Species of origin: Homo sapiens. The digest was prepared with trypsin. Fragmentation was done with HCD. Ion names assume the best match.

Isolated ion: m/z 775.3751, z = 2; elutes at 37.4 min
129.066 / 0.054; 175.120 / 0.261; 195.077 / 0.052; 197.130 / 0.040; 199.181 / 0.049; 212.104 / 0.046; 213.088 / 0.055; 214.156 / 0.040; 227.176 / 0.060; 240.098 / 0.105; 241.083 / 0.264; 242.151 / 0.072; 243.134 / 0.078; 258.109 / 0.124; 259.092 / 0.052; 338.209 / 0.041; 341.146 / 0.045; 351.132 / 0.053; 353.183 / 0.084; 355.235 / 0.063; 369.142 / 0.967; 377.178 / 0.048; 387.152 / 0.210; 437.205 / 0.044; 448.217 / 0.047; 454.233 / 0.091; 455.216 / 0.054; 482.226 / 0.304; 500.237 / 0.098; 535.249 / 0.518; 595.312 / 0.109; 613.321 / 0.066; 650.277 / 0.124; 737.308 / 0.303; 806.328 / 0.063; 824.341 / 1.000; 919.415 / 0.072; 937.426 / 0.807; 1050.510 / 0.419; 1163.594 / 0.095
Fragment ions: y1 175.120, y3 377.178, y4 448.217, y5 535.249, y6 650.277, y7 737.308, y8 824.341, y9 937.426, y10 1050.510, y11 1163.594, b2 258.109, b3 387.152, b4 500.237, b5 613.321, y8-H2O 806.328, y9-H2O 919.415, b2-H2O 240.098, b2-NH3 241.083, b3-H2O 369.142, b4-H2O 482.226, b5-H2O 595.312, LL-CO internal 199.181, LL internal 227.176, Q(+0.98)L internal 243.134, EQ(+0.98) internal 259.092
Sequences that fit: {"QEQ(+0.98)LLLSSDSASDR": "about even", "Q(+0.98)EQLLLSSDSASDR": "about even"}
Protein: Rho guanine nucleotide exchange factor 16 (ARHGEF16, Q5VV41)
Position in protein: 595-608